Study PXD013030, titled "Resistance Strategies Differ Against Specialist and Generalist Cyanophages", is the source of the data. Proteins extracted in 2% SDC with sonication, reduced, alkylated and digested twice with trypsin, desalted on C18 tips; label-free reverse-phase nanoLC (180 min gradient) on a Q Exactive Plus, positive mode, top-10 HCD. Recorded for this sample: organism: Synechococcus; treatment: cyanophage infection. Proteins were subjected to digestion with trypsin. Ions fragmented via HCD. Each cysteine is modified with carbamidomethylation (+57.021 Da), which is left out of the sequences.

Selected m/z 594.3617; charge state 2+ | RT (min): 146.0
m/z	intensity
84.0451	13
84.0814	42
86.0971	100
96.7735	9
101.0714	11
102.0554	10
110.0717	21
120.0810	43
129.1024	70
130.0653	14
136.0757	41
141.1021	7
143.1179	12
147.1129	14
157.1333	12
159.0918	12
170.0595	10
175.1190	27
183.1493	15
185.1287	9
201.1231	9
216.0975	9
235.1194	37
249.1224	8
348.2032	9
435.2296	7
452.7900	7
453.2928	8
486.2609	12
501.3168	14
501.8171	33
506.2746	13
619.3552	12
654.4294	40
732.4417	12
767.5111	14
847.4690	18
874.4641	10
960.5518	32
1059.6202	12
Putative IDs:
1) KVIDLLAPYR | very high
Chemical formula: C56H94N14O14
Monoisotopic mass: 1186.7074 Da
Intensity explained: 38%
Neutral mass: 1186.709 Da
Specificity: one end was not made by the enzyme
Peak annotations: Imm-K-NH3 at 84.0814 | Imm-L/I at 86.0971 | Imm-Y at 136.0757 | y1 at 175.1190 | y4 at 506.2746 | y5 at 619.3552 | y6 at 732.4417 | y7 at 847.4690 | y8 at 960.5518 | y9 at 1059.6202